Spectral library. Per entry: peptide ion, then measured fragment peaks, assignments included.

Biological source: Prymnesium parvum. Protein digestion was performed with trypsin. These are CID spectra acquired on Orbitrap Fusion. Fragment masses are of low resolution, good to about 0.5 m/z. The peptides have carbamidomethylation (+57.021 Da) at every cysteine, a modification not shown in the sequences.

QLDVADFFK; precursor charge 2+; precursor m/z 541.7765
214.08 ... 1,
242.12 ... 2 = b2,
274.18 ... 2,
294.23 ... 3 = y2,
340.17 ... 3 = b3-NH3,
411.31 ... 14,
421.20 ... 1,
439.23 ... 16 = b4-NH3,
441.28 ... 5 = y3,
510.29 ... 8 = b5-NH3,
524.22 ... 1,
532.25 ... 2,
532.75 ... 100 = precursor-H2O++,
533.36 ... 5,
556.27 ... 13 = y4,
625.15 ... 2,
625.65 ... 1,
627.34 ... 39 = y5,
628.10 ... 1,
726.43 ... 4 = y6,
772.32 ... 1,
841.45 ... 9 = y7,
911.48 ... 1,
919.50 ... 2 = b8-NH3
Probability correct: 0.99

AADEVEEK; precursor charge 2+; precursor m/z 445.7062
143.13 ... 23 = b2,
147.20 ... 4 = y1,
159.11 ... 4,
175.24 ... 13,
187.00 ... 9,
189.08 ... 6,
200.79 ... 4,
201.14 ... 4,
229.11 ... 4,
245.10 ... 10,
258.04 ... 14 = b3,
260.15 ... 4,
261.16 ... 4,
270.05 ... 5,
276.14 ... 9 = y2,
289.03 ... 3,
301.18 ... 6,
316.19 ... 4,
329.29 ... 9,
340.35 ... 3,
341.00 ... 10,
353.20 ... 4,
359.06 ... 7,
374.67 ... 10 = y6++,
387.07 ... 7,
387.40 ... 7,
396.51 ... 5,
401.12 ... 4,
402.25 ... 9,
405.26 ... 16 = y3,
409.57 ... 4,
410.20 ... 15 = y7++,
410.64 ... 4,
417.18 ... 7,
427.21 ... 23,
427.80 ... 21,
428.30 ... 12,
429.05 ... 89,
430.03 ... 8,
431.26 ... 4,
435.55 ... 4,
436.11 ... 25,
436.63 ... 77 = precursor-H2O++,
437.30 ... 7,
486.19 ... 7,
503.27 ... 8,
504.31 ... 14 = y4,
545.92 ... 4,
546.36 ... 6,
574.23 ... 6,
589.22 ... 5,
615.26 ... 7 = b6,
633.30 ... 13 = y5,
648.30 ... 4,
689.35 ... 8,
690.44 ... 3,
702.38 ... 12,
705.15 ... 4,
716.30 ... 3 = a7,
743.92 ... 4,
747.31 ... 9,
748.01 ... 7,
748.44 ... 100 = y6,
819.40 ... 6 = y7
Probability correct: 0.99

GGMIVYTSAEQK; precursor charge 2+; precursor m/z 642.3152
218.11 ... 8 = a3,
244.18 ... 6,
246.14 ... 19 = b3,
277.13 ... 7,
283.26 ... 7,
331.20 ... 13 = a4,
345.07 ... 9,
359.17 ... 36 = b4,
365.10 ... 13,
386.27 ... 12 = y3-H2O,
404.18 ... 23 = y3,
414.12 ... 10,
430.27 ... 14 = a5,
432.27 ... 11,
453.23 ... 8,
458.23 ... 54 = b5,
459.21 ... 12 = b5 13C,
475.35 ... 27 = y4,
504.33 ... 9,
524.28 ... 13,
528.23 ... 26,
529.29 ... 8,
543.13 ... 7,
543.74 ... 18,
562.26 ... 33 = y5,
563.32 ... 8 = y5 13C,
578.30 ... 6,
578.73 ... 7,
589.20 ... 7,
593.32 ... 9 = a6,
621.33 ... 40 = b6,
622.36 ... 7 = b6 13C,
624.32 ... 27,
624.80 ... 23,
625.39 ... 16,
630.32 ... 7,
632.33 ... 10,
633.29 ... 39 = precursor-H2O++,
633.83 ... 49,
634.22 ... 6,
663.36 ... 41 = y6,
664.34 ... 9 = y6 13C,
704.43 ... 8 = b7-H2O,
722.40 ... 22 = b7,
741.43 ... 6,
756.11 ... 6,
756.46 ... 16,
757.30 ... 9,
780.39 ... 7,
809.33 ... 23 = b8,
826.42 ... 100 = y7,
827.36 ... 25 = y7 13C,
853.38 ... 7,
862.35 ... 7 = b9-H2O,
880.28 ... 8,
880.60 ... 8,
894.61 ... 6,
919.18 ... 6,
925.49 ... 58 = y8,
926.48 ... 25 = y8 13C,
1038.68 ... 9 = y9,
1039.32 ... 6,
1086.79 ... 11,
1137.61 ... 13 = b11
Probability correct: 0.99

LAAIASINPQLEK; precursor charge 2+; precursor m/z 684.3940
211.11 ... 6,
256.12 ... 33 = b3,
276.18 ... 10 = y2,
284.21 ... 5,
299.17 ... 5,
327.18 ... 17,
341.30 ... 26 = a4,
369.28 ... 23 = b4,
376.15 ... 8,
389.20 ... 8 = y3,
395.20 ... 5,
412.22 ... 10 = a5 or y7-H2O++,
438.28 ... 6,
440.31 ... 37 = b5,
456.29 ... 6,
509.36 ... 13 = b6-H2O,
510.37 ... 5 = b6-H2O 13C,
523.34 ... 14,
527.28 ... 24 = b6,
551.29 ... 6,
584.64 ... 4,
592.40 ... 19 = y11++,
594.29 ... 5,
614.37 ... 54 = y5,
615.25 ... 6 = y5 13C,
615.57 ... 6,
622.43 ... 34 = b7-H2O,
623.34 ... 9 = b7-H2O 13C,
627.74 ... 5,
636.35 ... 12,
640.38 ... 36 = b7,
641.38 ... 6 = b7 13C,
666.38 ... 5,
666.83 ... 10,
667.32 ... 9,
669.66 ... 7,
672.62 ... 7,
673.08 ... 4,
675.33 ... 30 = precursor-H2O++,
675.90 ... 39,
676.66 ... 5,
701.01 ... 10,
728.43 ... 87 = y6,
729.39 ... 23 = y6 13C,
735.44 ... 5,
736.50 ... 6 = b8-H2O,
737.53 ... 8 = b8-NH3,
754.56 ... 16 = b8,
841.49 ... 37 = y7,
842.54 ... 13 = y7 13C,
888.95 ... 6,
928.61 ... 81 = y8,
929.57 ... 32 = y8 13C,
979.56 ... 6 = b10,
981.51 ... 11 = y9-H2O,
999.55 ... 100 = y9,
1000.50 ... 38 = y9 13C,
1001.54 ... 11,
1050.93 ... 8,
1092.54 ... 7 = b11,
1112.46 ... 6,
1141.59 ... 12,
1142.56 ... 11,
1221.60 ... 6 = b12
Probability correct: 0.99